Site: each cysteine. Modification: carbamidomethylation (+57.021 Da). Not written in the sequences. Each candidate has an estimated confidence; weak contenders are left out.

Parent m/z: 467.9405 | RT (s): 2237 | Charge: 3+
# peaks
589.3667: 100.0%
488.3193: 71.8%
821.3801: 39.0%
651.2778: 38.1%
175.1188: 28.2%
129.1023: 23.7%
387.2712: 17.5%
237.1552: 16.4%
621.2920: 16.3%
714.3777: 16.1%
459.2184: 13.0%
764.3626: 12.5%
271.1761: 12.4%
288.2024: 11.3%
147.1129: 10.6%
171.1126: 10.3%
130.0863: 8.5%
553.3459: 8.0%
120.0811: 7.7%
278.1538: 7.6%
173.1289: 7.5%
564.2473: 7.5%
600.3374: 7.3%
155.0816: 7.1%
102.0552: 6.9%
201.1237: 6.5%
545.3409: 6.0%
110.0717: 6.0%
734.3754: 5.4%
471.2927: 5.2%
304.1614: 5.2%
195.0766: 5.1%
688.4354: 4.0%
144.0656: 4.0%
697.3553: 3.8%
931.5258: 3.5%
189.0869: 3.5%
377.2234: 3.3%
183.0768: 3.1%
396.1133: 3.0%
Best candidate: TQKLENVTTVLR
Reliability: 0.99
PTMs: none
Monoisotopic mass: 1400.7987 Da
Precursor error: +0.7 ppm
Explained intensity: 53%
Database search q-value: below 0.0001
Observed mass: 1400.800 Da
Fragment assignments: immonium E (102.0552), internal VT-28 (173.1289), y1 (175.1188), internal VT (201.1237), y2-17 (271.1761), y2 (288.2024), y3 (387.2712), b4 (471.2927), y4 (488.3193), y5 (589.3667), b5 (600.3374), y6 (688.4354), b6-17 (697.3553), b6 (714.3777), y8 (931.5258)
Probably co-isolated: LGLSMEER/2 at m/z 467.74, with b2 (171.1126), y2 (304.1614), y4 (564.2473), y5 (651.2778), y6 (764.3626), y7 (821.3801)

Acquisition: The biological source of the sample is Schistosoma mansoni. Experimental condition: material: esophageal fragment; time: adult, 45 days after mouse infection. Protein cleavage by trypsin.